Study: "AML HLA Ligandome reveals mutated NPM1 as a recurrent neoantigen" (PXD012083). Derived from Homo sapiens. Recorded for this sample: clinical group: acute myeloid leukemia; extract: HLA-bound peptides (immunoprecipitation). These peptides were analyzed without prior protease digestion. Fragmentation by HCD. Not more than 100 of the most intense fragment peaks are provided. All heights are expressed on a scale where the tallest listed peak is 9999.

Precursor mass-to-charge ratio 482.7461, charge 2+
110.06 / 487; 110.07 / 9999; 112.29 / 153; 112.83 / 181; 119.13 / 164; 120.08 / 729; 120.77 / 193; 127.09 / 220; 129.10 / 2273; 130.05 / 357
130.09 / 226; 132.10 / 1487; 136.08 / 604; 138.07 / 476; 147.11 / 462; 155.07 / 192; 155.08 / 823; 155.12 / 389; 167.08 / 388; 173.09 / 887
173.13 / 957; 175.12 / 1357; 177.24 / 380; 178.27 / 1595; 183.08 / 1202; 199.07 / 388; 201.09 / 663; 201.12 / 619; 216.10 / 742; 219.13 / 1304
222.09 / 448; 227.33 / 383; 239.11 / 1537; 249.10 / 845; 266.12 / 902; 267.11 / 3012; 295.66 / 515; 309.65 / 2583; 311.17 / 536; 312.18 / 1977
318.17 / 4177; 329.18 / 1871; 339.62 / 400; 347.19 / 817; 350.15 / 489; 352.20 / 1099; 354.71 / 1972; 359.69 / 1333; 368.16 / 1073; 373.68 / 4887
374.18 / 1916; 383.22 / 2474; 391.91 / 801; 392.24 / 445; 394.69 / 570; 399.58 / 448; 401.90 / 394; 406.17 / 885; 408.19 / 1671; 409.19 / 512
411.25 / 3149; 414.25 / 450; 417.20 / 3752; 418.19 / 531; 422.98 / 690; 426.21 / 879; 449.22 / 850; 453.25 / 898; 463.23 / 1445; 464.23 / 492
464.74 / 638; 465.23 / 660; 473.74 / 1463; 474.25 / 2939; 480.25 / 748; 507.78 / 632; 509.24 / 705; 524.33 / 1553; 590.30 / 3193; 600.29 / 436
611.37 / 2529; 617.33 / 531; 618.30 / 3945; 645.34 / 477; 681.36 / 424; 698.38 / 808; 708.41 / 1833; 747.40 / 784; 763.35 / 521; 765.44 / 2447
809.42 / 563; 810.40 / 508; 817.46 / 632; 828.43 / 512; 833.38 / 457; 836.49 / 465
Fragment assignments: 132.10 -> y(1) +L | 219.13 -> y(2) +S | 347.19 -> y(3) +Q | 698.38 -> y(6) +TLH | 267.11 -> b(2) +HE | 368.16 -> b(3) +T | 618.30 -> b(5) +LH | 309.65 -> b(5)++ | 373.68 -> b(6)++ +Q | 833.38 -> b(7) +S | 417.20 -> b(7)++ | 201.12 -> y(2)-H2O | 329.18 -> y(3)-H2O | 681.36 -> y(6)-NH3 | 809.42 -> y(7)-H2O | 810.40 -> y(7)-NH3 | 249.10 -> b(2)-H2O | 350.15 -> b(3)-H2O | 463.23 -> b(4)-H2O | 600.29 -> b(5)-H2O | 408.19 -> b(7)-H2O++ | 239.11 -> a(2) | 590.30 -> a(5) | 473.74 -> prec-H2O++ | 216.10 -> internal-QS | 266.12 -> internal-HQ | 352.20 -> internal-TLH | 110.07 -> imm. H
Best candidate: HETLHQSL 0.98
PTMs: none; Intensity explained: 45%; Bonds covered: 5 of 7; Taxon: Homo sapiens; Stretches of unproven order: H1-E2, L4-H5